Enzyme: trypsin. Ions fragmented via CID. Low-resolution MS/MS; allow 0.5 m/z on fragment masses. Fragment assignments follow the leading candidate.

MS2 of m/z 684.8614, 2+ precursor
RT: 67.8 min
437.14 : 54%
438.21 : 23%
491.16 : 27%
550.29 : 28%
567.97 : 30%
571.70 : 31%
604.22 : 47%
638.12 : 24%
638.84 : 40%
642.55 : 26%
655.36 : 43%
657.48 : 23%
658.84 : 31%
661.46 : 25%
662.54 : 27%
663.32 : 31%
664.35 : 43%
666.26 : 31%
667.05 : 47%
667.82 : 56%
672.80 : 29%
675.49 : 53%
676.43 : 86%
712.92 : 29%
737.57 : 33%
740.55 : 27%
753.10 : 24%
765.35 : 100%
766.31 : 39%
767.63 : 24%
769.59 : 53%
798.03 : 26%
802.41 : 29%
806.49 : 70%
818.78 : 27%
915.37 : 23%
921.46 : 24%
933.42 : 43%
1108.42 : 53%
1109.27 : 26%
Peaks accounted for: y3 437.14 | y4 550.29 | y5 664.35 | y6 765.35 | y9 1108.42 | b4 491.16 | b5 604.22 | b8-NH3 915.37 | y6 M+1 766.31 | y9 M+1 1109.27
Interpretation: FLDDLTNIYVR (99%)
PTMs: none
Molecular formula: C63H97N15O19
Observed mass: 1367.708 Da
Stretches of unproven order: F1-L2, Y9-R11